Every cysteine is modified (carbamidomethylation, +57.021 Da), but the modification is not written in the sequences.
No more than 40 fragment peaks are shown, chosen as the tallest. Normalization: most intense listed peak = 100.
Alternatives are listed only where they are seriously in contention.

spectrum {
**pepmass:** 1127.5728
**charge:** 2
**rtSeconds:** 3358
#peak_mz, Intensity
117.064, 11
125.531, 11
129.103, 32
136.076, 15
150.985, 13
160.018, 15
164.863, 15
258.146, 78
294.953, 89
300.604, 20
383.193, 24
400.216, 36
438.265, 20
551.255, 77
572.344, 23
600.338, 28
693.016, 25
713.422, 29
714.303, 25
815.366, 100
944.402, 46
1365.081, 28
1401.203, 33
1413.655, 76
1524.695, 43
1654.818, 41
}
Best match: KEAASILQELQVETYGSMEK, good
Modified residues: none
Formula: C97H160N24O35S
Mass error: +5.0 ppm
Bonds covered: 9 of 19
Neutral mass: 2253.131 Da
Order not fixed by the main ion series: K1-E2, S5-I6, E9-V12, G16-K20
Peak identities:
129.103	y1-H2O
136.076	imm Y
258.146	b2
383.193	b4-NH3
400.216	b4
551.255	y5
572.344	a6
600.338	b6
713.422	b7
714.303	y6
815.366	y7
944.402	y8
1413.655	y12
1524.695	y13-NH3
1654.818	y14

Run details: Sample species: Homo sapiens. Fragmentation | HCD.